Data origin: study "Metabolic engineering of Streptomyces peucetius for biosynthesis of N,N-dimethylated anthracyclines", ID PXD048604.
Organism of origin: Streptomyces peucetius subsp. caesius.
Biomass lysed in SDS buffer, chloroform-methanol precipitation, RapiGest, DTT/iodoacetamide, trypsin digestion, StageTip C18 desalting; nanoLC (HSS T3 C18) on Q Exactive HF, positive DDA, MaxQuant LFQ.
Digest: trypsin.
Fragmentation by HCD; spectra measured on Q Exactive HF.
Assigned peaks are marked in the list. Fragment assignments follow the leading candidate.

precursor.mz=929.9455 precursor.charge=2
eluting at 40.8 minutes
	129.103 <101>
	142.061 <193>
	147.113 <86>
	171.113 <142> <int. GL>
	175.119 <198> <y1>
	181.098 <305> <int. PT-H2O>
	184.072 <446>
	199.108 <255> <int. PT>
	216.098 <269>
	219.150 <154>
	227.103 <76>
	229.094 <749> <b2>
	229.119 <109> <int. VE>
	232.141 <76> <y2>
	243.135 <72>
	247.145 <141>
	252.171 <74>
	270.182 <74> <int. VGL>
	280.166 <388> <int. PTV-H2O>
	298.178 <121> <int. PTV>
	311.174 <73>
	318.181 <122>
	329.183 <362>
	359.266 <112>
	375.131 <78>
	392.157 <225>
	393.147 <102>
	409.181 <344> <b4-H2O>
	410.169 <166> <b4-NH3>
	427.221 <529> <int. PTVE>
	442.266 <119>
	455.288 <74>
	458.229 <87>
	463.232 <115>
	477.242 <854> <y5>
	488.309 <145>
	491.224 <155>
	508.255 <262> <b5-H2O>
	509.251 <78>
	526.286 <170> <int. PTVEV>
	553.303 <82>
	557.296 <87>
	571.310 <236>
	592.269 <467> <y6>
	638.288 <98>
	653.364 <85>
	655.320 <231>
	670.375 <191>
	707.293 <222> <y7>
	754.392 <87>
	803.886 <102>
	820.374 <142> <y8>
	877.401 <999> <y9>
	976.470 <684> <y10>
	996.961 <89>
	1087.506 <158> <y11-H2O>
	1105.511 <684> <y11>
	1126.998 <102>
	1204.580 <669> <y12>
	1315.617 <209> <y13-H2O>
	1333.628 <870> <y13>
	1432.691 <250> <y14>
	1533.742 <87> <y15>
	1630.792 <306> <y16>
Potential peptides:
1. [Carbamidomethyl]-GNPTVEVEVGLDDGSTGR, 0.65
Neutral mass: 1857.876 Da